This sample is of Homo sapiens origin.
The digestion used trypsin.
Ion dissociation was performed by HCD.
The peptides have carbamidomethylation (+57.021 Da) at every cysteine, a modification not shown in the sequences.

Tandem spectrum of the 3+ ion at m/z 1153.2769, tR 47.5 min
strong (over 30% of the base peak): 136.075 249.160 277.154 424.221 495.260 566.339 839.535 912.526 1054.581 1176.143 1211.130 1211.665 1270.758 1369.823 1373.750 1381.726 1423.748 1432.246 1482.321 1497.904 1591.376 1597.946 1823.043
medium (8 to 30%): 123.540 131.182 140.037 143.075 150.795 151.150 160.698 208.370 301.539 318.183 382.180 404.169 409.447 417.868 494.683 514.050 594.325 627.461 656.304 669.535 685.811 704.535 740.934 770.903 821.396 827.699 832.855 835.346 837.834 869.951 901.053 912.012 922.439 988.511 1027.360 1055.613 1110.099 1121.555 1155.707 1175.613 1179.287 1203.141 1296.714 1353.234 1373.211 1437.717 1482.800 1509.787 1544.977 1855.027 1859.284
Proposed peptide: YLFAVTGNGLANQGNNPEVQVDTSKPDILILR selected as M+1 [90%]
Matched intensity: 52%
Bonds covered: 15 of 31
Taxon: Homo sapiens
Precursor neutral mass: 3456.809 Da (M+1 peak)
Stretches of unproven order: Y1-L2, N8-L10, N12-Q13, G14-N16, P17-Q20, T23-K25, P26-D27, I28-R32
Fragment assignments: 277.154: b2+; 839.535: y7+; 495.260: b4+; 1432.246: y27++; 249.160: a2+; 1381.726: y26++; 424.221: b3+; 1211.130: y22++; 1823.043: y16+; 1054.581: y19++; 1270.758: y11+; 1423.748: y27-NH3++; 136.075: imm. Y; 1369.823: y12+; 912.012: y16++; 1373.211: y26-NH3++; 627.461: y5+; 1155.707: y10+; 740.934: y13-NH3++; 318.183: int. FAV; 1353.234: y25++; 1110.099: y20-NH3++; 1175.613: y21++; 594.325: b5+